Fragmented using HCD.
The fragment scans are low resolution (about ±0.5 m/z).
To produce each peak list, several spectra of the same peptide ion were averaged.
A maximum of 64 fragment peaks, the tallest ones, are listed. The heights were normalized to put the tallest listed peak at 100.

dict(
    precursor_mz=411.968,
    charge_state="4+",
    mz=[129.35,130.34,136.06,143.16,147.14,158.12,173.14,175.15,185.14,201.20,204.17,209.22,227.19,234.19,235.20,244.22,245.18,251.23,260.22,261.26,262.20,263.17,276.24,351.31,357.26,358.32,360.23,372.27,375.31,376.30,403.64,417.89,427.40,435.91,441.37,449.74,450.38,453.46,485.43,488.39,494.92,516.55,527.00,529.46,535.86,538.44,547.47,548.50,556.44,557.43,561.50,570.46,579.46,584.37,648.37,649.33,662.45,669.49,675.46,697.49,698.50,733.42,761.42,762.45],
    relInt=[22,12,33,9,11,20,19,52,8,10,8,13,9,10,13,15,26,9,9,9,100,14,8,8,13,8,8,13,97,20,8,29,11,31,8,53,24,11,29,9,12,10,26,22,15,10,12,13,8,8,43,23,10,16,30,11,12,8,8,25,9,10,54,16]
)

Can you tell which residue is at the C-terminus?
Arginine, symbol R.

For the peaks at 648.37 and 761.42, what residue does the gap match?
The interval measures 113.05 and matches leucine or isoleucine (L/I), residue mass 113.08.

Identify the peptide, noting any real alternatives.
RSQM(ox)EIHATSLISR
P(correct): 99%

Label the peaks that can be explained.
175.15 = y1 | 262.20 = y2 | 375.31 = y3 | 488.39 = y4 | 244.22 = b2 | 372.27 = b3 | 260.22 = b4(2+) | 648.37 = b5 | 761.42 = b6 | 449.74 = b7(2+) | 485.43 = b8(2+) | 535.86 = b9(2+) | 579.46 = b10(2+) | 158.12 = y1-NH3 | 357.26 = y3-H2O | 227.19 = b2-NH3 | 733.42 = a6 | 376.30 = y3 iso1 | 649.33 = b5 iso1 | 762.45 = b6 iso1